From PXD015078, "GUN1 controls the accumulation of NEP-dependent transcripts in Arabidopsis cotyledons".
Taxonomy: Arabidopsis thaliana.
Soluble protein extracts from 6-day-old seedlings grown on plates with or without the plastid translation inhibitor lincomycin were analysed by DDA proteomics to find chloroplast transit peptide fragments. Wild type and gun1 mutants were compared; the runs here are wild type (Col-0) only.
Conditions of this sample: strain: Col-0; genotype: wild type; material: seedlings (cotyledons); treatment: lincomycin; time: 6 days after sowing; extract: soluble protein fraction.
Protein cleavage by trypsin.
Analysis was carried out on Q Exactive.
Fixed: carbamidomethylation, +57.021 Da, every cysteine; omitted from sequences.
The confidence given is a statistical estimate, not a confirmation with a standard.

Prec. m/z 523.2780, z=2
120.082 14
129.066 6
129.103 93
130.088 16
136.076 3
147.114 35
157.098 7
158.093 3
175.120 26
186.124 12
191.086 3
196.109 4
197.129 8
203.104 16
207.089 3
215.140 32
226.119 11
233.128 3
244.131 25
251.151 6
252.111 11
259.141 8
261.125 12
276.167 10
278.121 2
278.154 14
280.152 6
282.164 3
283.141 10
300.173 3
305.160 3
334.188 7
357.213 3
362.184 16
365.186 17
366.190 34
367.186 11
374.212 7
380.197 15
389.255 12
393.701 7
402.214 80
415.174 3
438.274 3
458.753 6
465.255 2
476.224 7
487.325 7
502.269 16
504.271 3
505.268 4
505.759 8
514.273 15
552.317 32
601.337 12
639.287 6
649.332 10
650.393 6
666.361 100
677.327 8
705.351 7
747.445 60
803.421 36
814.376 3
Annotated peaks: y1 = 175.120, y2 = 276.167, y3 = 389.255, y4 = 552.317, y5 = 666.361, y6 = 803.421, y6^2+ = 402.214, y7^2+ = 458.753, b3 = 380.197, y1-17 = 158.093, y2-17 = 259.141, y5-17 = 649.332, y6-17^2+ = 393.701, b3-18 = 362.184, b4-18 = 476.224, b5-18 = 639.287, a2 = 215.140, parent-18^2+ = 514.273, int(IH) = 251.151, int(HN) = 252.111, int(HNY) = 415.174, Y immonium = 136.076
Likeliest peptide: EIHNYLTR (99%)
Mods: none; Precursor error: +5.9 ppm; Intensity explained: 46%; Bond coverage: 7 of 7; Measured neutral mass: 1044.541 Da